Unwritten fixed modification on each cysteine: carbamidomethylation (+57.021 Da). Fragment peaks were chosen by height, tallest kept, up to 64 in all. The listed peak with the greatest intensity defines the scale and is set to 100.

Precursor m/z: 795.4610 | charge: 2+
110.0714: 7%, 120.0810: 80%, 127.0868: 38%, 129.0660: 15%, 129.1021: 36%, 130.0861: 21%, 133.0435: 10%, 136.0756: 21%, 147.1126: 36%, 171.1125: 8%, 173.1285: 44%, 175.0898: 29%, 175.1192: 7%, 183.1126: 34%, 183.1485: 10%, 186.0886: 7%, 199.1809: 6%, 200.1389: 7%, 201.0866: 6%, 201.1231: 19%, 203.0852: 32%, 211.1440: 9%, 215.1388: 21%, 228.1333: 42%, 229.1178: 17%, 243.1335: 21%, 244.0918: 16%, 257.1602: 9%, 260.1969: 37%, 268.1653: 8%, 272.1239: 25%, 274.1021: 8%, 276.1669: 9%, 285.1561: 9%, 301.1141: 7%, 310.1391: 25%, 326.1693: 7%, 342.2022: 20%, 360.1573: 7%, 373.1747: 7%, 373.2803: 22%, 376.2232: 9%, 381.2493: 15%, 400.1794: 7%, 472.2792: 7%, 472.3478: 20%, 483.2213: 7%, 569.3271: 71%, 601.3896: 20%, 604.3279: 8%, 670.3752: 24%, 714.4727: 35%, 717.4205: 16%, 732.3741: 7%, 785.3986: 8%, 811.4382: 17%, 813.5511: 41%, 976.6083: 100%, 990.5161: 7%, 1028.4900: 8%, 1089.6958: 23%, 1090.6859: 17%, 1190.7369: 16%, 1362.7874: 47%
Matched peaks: [(129.07, "b2"), (129.10, "y1-H2O"), (130.09, "y1-NH3"), (136.08, "imm(Y)"), (147.11, "y1"), (200.14, "a3"), (228.13, "b3"), (257.16, "a4"), (260.20, "y2"), (272.12, "int VGD"), (274.10, "int GDT"), (285.16, "b4"), (342.20, "int VLE"), (373.28, "y3"), (376.22, "int LYV"), (400.18, "b5"), (472.35, "y4"), (483.22, "b6-H2O"), (601.39, "y5"), (714.47, "y6"), (813.55, "y7"), (976.61, "y8"), (1089.70, "y9"), (1190.74, "y10"), (1362.79, "y12")]
Peptide: GAVGDTLYVLEVLLK, firm, 99%
Modifications: none
Chemical formula: C74H124N16O22
Precursor error: -0.1 ppm
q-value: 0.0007
Protein: Exosome RNA helicase MTR4 (NEMVEDRAFT_v1g234599, A7RX65)
Measured neutral mass: 1588.907 Da
Specificity: one end was not made by the enzyme

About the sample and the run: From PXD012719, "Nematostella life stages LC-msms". organism=Nematostella vectensis. Cleavage enzyme: trypsin. Spectra from Q Exactive, fragmentation method HCD.